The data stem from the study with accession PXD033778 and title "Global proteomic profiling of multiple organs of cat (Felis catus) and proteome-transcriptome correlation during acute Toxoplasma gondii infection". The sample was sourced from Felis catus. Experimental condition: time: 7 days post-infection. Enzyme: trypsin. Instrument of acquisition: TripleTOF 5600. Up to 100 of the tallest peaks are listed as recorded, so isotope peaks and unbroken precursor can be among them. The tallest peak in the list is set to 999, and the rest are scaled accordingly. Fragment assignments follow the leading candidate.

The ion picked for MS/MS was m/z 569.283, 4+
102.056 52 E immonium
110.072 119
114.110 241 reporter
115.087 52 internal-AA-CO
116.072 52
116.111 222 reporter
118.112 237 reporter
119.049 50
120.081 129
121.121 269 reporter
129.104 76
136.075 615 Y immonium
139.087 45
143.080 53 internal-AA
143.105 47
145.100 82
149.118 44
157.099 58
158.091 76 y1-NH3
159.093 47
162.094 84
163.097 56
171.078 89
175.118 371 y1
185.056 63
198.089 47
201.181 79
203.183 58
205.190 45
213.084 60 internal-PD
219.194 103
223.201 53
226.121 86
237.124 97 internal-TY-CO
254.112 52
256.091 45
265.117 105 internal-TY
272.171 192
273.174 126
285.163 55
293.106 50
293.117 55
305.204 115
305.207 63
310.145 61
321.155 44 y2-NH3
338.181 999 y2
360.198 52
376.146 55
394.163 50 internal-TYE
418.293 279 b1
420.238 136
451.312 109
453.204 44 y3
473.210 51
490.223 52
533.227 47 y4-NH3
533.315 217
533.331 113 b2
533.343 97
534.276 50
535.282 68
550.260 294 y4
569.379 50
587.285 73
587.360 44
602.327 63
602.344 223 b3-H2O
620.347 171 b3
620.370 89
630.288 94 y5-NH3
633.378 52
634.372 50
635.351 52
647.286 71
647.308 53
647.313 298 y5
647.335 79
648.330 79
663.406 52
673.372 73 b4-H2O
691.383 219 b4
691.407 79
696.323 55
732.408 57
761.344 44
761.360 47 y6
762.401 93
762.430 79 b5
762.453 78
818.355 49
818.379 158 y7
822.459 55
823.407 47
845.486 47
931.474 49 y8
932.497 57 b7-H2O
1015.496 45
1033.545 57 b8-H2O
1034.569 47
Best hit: [+304.2054]-IDSAATSTYEIGNPPDYR
Match confidence: 99%
Mods: an iTRAQ 8-plex tag on the N-terminus | Molecular formula: C92[13C]7H152N25[15N]O35 | Calculated monoisotopic mass: 2273.1119 Da | Share of listed intensity explained: 55% | Residues the ladder does not order: T6-E10